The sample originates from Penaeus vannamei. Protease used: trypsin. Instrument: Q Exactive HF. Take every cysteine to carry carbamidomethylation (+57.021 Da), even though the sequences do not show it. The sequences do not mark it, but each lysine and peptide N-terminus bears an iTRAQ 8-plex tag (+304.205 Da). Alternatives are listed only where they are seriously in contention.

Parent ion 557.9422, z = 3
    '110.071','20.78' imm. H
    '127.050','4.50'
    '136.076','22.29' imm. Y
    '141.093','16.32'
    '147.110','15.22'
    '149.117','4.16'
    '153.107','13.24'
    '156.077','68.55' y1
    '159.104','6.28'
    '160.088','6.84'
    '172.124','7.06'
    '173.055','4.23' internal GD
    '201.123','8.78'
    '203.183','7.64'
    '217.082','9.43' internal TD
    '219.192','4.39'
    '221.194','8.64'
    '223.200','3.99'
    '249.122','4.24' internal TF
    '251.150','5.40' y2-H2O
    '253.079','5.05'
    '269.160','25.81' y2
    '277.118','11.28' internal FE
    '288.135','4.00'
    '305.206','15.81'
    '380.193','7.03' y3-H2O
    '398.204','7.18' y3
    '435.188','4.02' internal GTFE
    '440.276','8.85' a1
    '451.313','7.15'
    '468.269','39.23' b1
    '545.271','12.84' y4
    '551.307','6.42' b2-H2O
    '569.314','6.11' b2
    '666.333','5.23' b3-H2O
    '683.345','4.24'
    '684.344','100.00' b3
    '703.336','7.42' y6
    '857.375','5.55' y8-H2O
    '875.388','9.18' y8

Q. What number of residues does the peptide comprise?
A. It has 12 residues.

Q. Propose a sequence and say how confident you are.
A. YTDLGDGTFELH [near certain]

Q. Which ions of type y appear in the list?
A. y1, y2, y3, y4, y6 and y8.

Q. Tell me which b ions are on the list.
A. b1, b2 and b3.

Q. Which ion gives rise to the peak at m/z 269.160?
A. Ion y2 is the peak at m/z 269.160: the last 2 residues (LH), charge 1+.

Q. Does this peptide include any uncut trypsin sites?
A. None were missed.